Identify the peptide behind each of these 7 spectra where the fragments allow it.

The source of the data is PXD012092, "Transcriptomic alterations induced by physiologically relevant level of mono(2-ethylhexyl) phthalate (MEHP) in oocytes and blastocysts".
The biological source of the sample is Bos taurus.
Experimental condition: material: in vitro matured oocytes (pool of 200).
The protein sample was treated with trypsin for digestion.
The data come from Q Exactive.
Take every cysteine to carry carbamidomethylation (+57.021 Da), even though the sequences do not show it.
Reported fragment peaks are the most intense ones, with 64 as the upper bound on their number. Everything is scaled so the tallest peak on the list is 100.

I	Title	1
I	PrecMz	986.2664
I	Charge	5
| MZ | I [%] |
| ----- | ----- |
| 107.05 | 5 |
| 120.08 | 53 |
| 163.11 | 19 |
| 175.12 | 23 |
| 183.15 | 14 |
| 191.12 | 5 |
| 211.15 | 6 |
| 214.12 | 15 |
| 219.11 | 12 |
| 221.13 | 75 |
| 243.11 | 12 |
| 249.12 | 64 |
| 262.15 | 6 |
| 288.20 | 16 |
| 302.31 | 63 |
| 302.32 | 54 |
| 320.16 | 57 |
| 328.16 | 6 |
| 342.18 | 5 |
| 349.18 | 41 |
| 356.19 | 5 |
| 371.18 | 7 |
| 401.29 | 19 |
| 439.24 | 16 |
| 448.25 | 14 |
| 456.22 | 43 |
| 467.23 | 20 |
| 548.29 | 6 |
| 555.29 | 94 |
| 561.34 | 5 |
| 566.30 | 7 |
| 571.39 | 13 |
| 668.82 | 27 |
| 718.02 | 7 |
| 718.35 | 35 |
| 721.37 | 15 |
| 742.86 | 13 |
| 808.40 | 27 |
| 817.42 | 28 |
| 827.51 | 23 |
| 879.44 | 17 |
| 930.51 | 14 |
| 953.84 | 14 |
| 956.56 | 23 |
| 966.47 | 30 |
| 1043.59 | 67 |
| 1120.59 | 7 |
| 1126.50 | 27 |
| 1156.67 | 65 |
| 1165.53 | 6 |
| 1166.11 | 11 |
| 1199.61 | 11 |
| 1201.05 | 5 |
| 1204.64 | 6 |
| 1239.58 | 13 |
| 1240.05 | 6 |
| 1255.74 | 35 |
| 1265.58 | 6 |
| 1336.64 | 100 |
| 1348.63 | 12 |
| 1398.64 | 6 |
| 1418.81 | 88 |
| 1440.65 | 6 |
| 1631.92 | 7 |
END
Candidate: unidentified

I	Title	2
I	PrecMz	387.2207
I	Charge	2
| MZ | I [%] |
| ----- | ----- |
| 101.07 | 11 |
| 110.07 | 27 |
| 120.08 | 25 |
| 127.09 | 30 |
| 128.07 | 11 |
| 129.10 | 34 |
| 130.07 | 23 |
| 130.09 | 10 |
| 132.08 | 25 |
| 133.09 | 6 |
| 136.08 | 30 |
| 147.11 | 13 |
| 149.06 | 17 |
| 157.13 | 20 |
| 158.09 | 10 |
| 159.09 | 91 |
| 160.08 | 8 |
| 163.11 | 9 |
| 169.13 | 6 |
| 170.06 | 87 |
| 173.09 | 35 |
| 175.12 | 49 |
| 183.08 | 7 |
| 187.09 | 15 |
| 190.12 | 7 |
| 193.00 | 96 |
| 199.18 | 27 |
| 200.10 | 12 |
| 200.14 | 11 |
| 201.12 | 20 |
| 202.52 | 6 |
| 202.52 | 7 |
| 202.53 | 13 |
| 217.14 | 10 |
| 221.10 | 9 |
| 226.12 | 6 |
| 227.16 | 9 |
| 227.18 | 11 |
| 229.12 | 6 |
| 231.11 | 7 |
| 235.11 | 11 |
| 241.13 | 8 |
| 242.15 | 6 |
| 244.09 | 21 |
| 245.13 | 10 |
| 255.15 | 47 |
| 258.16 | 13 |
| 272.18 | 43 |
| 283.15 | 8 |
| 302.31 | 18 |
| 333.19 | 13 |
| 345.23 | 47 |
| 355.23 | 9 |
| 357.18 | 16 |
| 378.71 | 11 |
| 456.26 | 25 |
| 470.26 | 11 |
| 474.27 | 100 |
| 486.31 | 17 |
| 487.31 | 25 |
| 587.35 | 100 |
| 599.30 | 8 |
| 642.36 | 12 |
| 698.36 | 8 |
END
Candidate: GELRNGK
Match confidence: low, 45%
Also possible: n/a
Annotated peaks: 129.10: y1-H2O, 130.09: y1-NH3, 147.11: y1, 378.71: p-NH3 2+, 456.26: b4, 474.27: y4, 587.35: y5

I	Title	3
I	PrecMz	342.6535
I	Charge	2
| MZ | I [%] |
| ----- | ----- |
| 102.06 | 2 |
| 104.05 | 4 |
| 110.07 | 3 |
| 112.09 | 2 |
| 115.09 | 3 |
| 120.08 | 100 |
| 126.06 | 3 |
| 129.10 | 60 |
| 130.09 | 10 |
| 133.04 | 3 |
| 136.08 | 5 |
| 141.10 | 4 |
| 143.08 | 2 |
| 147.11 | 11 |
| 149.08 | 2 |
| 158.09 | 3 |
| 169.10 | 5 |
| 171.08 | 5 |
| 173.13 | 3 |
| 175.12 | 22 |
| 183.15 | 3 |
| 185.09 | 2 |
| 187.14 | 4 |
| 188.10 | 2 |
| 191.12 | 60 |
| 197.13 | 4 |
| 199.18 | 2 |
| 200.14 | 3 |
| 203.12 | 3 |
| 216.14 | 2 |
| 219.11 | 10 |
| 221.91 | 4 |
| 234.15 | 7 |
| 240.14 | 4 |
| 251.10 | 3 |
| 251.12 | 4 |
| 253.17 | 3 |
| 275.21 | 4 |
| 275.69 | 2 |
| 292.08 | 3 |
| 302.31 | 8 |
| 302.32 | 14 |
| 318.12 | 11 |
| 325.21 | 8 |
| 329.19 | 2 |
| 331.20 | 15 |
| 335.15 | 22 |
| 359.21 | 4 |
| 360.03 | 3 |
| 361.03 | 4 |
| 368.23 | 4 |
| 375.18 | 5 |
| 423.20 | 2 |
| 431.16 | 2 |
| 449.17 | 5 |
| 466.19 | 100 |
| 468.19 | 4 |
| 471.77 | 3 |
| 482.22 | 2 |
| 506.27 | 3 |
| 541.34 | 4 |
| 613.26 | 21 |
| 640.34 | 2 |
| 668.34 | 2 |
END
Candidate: unknown

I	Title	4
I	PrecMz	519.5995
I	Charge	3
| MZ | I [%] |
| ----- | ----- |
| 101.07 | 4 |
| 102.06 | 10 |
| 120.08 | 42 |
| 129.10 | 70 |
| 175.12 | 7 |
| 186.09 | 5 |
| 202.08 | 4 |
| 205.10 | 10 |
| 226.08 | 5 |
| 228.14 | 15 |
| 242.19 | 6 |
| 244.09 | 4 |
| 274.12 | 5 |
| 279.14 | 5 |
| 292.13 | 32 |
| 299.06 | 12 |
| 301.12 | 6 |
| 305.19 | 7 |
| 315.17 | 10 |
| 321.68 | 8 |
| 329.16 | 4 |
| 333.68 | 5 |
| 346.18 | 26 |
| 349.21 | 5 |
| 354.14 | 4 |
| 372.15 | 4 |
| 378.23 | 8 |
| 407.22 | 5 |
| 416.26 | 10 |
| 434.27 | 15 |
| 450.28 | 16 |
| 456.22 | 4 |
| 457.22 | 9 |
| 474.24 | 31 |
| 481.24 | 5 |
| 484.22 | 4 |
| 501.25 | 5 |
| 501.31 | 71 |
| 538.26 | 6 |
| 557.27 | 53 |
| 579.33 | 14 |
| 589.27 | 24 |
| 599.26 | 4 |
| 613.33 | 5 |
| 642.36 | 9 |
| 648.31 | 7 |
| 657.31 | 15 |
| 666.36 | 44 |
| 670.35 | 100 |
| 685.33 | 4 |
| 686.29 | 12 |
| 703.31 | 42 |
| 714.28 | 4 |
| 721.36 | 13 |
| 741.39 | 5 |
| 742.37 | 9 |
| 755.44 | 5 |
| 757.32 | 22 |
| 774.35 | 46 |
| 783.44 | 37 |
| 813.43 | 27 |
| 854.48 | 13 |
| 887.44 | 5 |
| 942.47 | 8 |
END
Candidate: none found

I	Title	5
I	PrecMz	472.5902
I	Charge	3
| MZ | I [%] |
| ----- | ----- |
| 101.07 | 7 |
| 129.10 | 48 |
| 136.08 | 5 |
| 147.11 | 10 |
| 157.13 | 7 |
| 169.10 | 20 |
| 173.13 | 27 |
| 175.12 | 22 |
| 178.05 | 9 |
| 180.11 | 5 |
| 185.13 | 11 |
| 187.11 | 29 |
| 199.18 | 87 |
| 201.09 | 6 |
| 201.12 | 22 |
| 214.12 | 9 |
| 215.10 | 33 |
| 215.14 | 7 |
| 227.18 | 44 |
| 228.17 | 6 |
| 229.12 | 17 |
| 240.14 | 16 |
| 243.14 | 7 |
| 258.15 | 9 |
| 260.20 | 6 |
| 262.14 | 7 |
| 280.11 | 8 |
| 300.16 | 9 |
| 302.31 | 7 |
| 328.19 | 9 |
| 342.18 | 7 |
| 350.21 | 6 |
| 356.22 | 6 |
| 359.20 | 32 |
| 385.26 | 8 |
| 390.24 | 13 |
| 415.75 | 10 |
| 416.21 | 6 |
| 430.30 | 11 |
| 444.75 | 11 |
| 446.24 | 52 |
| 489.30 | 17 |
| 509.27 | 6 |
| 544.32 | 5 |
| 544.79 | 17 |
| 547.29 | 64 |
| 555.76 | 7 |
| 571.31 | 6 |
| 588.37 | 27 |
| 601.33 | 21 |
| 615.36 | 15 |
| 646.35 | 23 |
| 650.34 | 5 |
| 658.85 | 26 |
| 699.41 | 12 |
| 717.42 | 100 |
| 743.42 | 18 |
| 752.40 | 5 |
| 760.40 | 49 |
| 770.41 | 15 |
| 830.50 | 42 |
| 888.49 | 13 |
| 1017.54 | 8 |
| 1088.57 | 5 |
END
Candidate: VDLAEKNVTSPSR
Match confidence: very high, 99%
Also possible: n/a
Modified residues: none | Chemical formula: C59H102N18O22 | Error: +5.1 ppm | Intensity explained: 40% | Bonds covered: 11 of 12 | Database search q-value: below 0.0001 | Taxon: Bos taurus
Annotated peaks: 175.12: y1, 180.11: y3 2+, 187.11: a2, 215.10: b2, 300.16: DLA internal, 328.19: b3, 342.18: y3-NH3, 359.20: y3, 444.75: y8 2+, 446.24: y4, 509.27: y9 2+, 544.79: y10 2+, 547.29: y5, 601.33: y11 2+, 646.35: y6, 650.34: y12-NH3 2+, 658.85: y12 2+, 752.40: b7-H2O, 760.40: y7, 770.41: b7, 888.49: y8, 1017.54: y9, 1088.57: y10

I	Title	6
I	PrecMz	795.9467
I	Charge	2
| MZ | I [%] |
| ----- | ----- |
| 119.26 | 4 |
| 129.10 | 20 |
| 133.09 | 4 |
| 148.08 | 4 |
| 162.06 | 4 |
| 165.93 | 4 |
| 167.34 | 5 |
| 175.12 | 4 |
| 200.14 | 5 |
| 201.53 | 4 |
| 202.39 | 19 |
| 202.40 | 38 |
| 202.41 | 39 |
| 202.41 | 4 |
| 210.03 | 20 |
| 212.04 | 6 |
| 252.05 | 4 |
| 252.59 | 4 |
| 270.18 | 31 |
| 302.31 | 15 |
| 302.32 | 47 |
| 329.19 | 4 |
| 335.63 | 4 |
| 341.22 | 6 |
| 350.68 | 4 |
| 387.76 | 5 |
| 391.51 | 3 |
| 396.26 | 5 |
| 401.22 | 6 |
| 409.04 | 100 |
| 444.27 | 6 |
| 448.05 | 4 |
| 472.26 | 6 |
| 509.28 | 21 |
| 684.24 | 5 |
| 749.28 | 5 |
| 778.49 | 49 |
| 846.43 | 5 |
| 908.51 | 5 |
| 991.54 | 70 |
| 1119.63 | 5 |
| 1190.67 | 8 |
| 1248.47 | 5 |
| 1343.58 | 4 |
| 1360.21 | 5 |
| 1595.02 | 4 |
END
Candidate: GLVMAKPGSIQPHQK
Match confidence: high, 90%
Also possible: n/a
Modified residues: none | Chemical formula: C70H119N21O19S | Error: +4.8 ppm | Intensity explained: 27% | Bonds covered: 5 of 14 | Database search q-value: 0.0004 | Taxon: Bos taurus
Annotated peaks: 129.10: y1-H2O, 270.18: b3, 401.22: b4, 444.27: a5, 472.26: b5, 509.28: y4, 991.54: y9, 1119.63: y10, 1190.67: y11

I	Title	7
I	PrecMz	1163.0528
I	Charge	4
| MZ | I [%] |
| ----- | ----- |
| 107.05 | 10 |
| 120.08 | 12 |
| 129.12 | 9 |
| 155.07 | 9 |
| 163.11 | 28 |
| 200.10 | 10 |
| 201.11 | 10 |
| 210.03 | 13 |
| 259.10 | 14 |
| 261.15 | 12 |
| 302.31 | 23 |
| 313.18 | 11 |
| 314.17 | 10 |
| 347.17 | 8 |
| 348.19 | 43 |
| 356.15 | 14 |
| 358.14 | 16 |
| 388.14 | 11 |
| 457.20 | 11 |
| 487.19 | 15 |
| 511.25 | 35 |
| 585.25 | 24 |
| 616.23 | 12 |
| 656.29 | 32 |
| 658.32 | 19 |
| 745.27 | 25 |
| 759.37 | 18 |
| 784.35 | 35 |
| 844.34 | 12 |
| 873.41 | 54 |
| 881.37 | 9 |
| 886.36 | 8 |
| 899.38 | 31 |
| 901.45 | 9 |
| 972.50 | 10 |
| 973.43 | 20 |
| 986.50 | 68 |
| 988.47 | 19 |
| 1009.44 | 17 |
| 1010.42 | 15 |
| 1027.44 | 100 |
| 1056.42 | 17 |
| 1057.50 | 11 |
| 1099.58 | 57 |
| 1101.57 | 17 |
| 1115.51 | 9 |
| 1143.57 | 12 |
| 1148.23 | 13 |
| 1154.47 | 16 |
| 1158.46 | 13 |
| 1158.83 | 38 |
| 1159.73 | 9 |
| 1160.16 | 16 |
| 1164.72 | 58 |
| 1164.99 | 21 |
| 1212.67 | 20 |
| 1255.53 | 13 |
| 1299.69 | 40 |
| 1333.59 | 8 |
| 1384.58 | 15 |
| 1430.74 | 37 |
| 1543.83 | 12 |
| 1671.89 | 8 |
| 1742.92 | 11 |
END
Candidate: PEETQAQDQPMEEEEVETFAFQAEIAQLMSLIINTFYSNK
Match confidence: very high, 99%
Also possible: n/a
Modified residues: none | Chemical formula: C204H310N48O72S2 | Error: +6.6 ppm | Intensity explained: 66% | Bonds covered: 23 of 39 | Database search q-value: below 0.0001
Annotated peaks: 120.08: Imm-F, 200.10: QA internal, 259.10: EE internal, 261.15: y2, 314.17: AEI internal, 347.17: AFQ internal, 348.19: y3, 356.15: b3, 358.14: PME internal, 388.14: EEE internal, 457.20: b4, 487.19: PMEE internal, 511.25: y4, 585.25: b5, 616.23: PMEEE internal, 656.29: b6, 658.32: y5, 745.27: PMEEEE internal, 759.37: y6, 784.35: b7, 873.41: y7, 881.37: b8-H2O, 899.38: b8, 986.50: y8, 1009.44: b9-H2O, 1010.42: b9-NH3, 1027.44: b9, 1099.58: y9, 1212.67: y10, 1255.53: b11, 1299.69: y11, 1384.58: b12, 1430.74: y12, 1543.83: y13, 1671.89: y14, 1742.92: y15